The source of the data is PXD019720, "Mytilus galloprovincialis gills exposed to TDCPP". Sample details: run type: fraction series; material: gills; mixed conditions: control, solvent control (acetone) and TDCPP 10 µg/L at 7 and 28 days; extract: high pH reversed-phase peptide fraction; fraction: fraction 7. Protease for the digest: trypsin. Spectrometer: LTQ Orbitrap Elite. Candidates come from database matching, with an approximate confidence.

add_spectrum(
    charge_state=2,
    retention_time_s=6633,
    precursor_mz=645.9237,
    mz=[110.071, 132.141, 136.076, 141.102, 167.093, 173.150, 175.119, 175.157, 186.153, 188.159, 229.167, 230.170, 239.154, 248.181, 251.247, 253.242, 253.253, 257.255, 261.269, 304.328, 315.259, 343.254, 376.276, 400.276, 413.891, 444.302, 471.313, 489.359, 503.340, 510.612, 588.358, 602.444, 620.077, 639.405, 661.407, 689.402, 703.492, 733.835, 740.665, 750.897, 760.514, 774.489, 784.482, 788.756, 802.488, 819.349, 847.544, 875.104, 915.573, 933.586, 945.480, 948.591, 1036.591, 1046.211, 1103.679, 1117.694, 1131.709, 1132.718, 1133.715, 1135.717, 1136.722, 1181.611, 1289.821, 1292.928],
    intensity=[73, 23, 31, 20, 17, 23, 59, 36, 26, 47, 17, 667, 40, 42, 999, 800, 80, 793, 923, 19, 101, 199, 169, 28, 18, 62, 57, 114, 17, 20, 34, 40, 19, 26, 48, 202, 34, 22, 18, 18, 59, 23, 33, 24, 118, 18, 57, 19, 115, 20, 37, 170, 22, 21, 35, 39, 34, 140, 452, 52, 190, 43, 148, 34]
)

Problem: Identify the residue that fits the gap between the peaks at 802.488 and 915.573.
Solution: The spacing of 113.085 matches leucine or isoleucine (L/I), whose residue mass is 113.084.

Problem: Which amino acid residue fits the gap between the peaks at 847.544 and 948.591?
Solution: The gap equals 101.047 and corresponds to threonine (T), which has a residue mass of 101.048.

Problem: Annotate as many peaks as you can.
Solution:
y(1) +K[TMT6plex] 376.276
y(2) +L 489.359
y(3) +I 602.444
y(4) +T 703.492
y(5) +G 760.514
y(6) +S 847.544
y(7) +T 948.591
b(1) +[TMT6plex]-I 343.254
b(2) +T 444.302
b(4) +SG 588.358
b(5) +T 689.402
b(6) +I 802.488
b(7) +L 915.573
b(6)-H2O 784.482
a(1) 315.259
a(3) 503.340
a(5) 661.407
a(6) 774.489
cleaved tag 230.170

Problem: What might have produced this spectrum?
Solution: [TMT6plex]-ITSGTILK[TMT6plex] (confidence 99%)